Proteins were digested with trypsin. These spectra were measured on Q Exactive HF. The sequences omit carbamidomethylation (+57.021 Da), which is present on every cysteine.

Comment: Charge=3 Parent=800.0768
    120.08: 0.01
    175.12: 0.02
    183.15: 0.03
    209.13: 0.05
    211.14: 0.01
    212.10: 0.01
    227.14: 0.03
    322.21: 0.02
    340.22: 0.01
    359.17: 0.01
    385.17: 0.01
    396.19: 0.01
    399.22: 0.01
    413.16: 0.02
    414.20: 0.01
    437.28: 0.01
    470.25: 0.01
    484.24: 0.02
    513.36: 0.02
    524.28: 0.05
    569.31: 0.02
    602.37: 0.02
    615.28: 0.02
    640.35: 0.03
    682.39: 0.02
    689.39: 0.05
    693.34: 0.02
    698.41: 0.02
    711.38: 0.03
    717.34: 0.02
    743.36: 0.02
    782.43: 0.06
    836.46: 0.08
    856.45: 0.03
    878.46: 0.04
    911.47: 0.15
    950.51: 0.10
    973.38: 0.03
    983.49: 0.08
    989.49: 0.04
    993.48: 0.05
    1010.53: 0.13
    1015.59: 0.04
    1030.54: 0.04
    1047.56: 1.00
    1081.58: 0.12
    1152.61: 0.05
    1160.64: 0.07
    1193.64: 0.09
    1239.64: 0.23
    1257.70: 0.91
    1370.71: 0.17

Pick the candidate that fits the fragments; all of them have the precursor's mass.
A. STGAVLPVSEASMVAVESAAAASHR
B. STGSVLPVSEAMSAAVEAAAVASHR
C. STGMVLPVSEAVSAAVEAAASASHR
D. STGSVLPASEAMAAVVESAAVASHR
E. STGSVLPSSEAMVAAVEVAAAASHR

B, sequence STGSVLPVSEAMSAAVEAAAVASHR. b and y ions matched in the spectrum: 2 for A, 12 for B, 2 for C, 5 for D and 7 for E.

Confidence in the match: 99%
Peak labels: 175.12 y1, 414.20 b5-H2O, 470.25 y4, 484.24 internal-PVSEA, 569.31 y5, 615.28 internal-PVSEAM, 640.35 y6, 711.38 y7, 782.43 y8, 911.47 y9, 1010.53 y10, 1081.58 y11, 1152.61 y12, 1239.64 y13, 1370.71 y14